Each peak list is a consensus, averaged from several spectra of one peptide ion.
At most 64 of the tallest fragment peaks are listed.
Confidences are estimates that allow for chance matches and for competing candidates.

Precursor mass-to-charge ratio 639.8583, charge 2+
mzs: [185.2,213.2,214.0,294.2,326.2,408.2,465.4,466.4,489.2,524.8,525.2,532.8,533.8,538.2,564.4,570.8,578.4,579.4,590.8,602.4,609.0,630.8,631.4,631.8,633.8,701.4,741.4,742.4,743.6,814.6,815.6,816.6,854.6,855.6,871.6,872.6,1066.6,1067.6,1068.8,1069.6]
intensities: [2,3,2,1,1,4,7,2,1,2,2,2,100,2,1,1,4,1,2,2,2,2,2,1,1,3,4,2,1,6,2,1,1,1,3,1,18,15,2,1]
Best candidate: VLPDLYLGNFK
ID confidence: confident
Alternative assignments: none in contention
Chemical formula: C62H95N13O16 | Share of listed intensity explained: 84% | Backbone bonds with an ion: 6 of 10 | Protein: Dual specificity protein phosphatase 22-B (dusp22b, Q566R7) | Residues: 8-18 | Species: Danio rerio
Explained peaks: 294.2 -> y2 | 408.2 -> y3 | 465.4 -> y4 | 578.4 -> y5 | 741.4 -> y6 | 1066.6 -> y9 | 533.8 -> y9++ | 213.2 -> b2 | 701.4 -> b6 | 814.6 -> b7 | 871.6 -> b8 | 524.8 -> y9-H2O++ | 466.4 -> y4 isotope | 579.4 -> y5 isotope | 742.4 -> y6 isotope | 815.6 -> b7 isotope | 872.6 -> b8 isotope | 1067.6 -> y9 isotope

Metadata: Biological source: Danio rerio. Fragment ions were generated by CID. Expect fragment mass errors of up to 0.5 m/z.